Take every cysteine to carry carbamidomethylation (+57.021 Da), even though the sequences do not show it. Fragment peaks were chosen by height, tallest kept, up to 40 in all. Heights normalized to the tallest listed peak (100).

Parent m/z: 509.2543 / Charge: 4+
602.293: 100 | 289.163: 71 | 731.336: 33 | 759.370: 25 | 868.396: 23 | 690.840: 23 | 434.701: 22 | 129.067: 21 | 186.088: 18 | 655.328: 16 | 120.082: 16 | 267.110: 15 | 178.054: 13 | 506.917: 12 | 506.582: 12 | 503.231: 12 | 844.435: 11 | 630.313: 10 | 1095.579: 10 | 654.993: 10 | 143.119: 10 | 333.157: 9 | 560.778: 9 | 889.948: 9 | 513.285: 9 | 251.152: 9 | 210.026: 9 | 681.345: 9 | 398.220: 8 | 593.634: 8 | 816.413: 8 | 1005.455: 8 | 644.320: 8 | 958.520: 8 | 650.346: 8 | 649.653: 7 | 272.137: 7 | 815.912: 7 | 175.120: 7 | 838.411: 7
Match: AGQFLHYVLHHEPTDNR
Certainty: secure
Precursor error: +0.7 ppm
Bond coverage: 11 of 16
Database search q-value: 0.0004
Observed mass: 2032.988 Da
Order not shown by the fragments: Q3-L5, Y7-L9, P13-T14
Assignments: 602.293 = y5, 289.163 = y2, 731.336 = y6, 759.370 = y12^2+, 868.396 = y7, 690.840 = y11^2+, 434.701 = y7^2+, 129.067 = b2, 186.088 = int GQ, 655.328 = y16^3+ M+1, 120.082 = immonium F, 267.110 = int HE, 506.917 = y12^3+ M+1, 506.582 = y12^3+, 503.231 = y8^2+, 654.993 = y16^3+, 333.157 = int GQF, 513.285 = int LHYV, 251.152 = int LH, 398.220 = int FLH, 816.413 = b14^2+ M+1, 1005.455 = y8, 272.137 = y2-17, 815.912 = b14^2+, 175.120 = y1

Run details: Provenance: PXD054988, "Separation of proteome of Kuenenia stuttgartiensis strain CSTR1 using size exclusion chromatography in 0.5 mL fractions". Sample organism: Candidatus Kuenenia stuttgartensis. Sample conditions: run type: fraction series; strain: CSTR1; material: cell extract; extract: size exclusion fraction F18 (0.5 mL); fraction: F18. Proteins were proteolysed with trypsin. The measurements used Orbitrap Fusion as the mass spectrometer and HCD for fragmentation.